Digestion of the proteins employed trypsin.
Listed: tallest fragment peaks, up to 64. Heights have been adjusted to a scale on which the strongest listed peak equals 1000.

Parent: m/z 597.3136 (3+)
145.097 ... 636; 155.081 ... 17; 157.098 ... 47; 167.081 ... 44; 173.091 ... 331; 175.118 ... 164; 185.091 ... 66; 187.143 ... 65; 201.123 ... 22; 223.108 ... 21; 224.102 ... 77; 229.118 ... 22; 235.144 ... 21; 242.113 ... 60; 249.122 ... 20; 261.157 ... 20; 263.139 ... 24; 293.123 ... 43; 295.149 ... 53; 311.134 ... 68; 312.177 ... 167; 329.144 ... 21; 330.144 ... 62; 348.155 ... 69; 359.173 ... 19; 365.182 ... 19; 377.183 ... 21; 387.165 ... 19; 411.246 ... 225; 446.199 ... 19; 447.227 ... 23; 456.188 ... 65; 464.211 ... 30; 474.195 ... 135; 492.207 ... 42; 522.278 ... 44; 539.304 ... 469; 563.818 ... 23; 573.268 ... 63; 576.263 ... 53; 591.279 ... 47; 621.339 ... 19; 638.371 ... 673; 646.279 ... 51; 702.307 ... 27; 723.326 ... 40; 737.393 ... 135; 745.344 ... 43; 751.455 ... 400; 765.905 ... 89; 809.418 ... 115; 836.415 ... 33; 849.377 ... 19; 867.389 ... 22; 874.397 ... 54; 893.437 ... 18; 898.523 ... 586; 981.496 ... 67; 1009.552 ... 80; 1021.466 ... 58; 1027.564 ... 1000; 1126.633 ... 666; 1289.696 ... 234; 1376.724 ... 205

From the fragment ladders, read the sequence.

Given a precursor m/z of 597.3136 and a charge of 3+, the neutral mass equals 1788.919 Da.

y ions, from the C-terminus, starting at water plus a proton (19.018):
y1 175.118: +156.100 = R
y2 312.177: +137.059 = H
y3 411.246: +99.069 = V
y4 539.304: +128.058 = Q
y5 638.371: +99.067 = V
y6 751.455: +113.084 = L/I
y7 898.523: +147.068 = F
y8 1027.564: +129.041 = E
y9 1126.633: +99.069 = V
y10 1289.696: +163.063 = Y
y11 1376.724: +87.028 = S
Subtract the last y ion from the whole peptide (MH+): 413.20 = a gap that this step does not resolve

These steps get as far as (413.20 Da)SYVEFLVQVHR, leaving the gaps open. L = Leu or Ile.

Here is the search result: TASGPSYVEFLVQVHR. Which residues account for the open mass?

TASGP accounts for the 413.20 gap (calc. 413.191).
Calculated mass 1788.916 Da; observed 1788.919 Da.

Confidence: very strong
Fragment matches: y_8 = 1027.564; y_5 = 638.371; y_9 = 1126.633; a_2 = 145.097; y_7 = 898.523; y_4 = 539.304; y_6 = 751.455; b_2 = 173.091; y_10 = 1289.696; y_3 = 411.246; y_11 = 1376.724; y_2 = 312.177; y_1 = 175.118; y_12++ = 737.393; y_14++ = 809.418; y_13++ = 765.905; y_8-H2O = 1009.552; internal-PSY = 348.155; internal-PS = 185.091; internal-PSY-H2O = 330.144; b_3-H2O = 242.113; b_10-H2O = 1021.466; b_9-H2O = 874.397; internal-PSYVE = 576.263; y_2-NH3 = 295.149; b_7-H2O = 646.279; internal-PS-CO = 157.098; internal-PS-H2O = 167.081; y_4-NH3 = 522.278; b_8-H2O = 745.344; internal-YV = 263.139; y_9++ = 563.818; internal-VE-CO = 201.123; internal-VE = 229.118; internal-SGPS = 329.144; internal-YV-CO = 235.144; internal-FL = 261.157; y_5-NH3 = 621.339; b_2-H2O = 155.081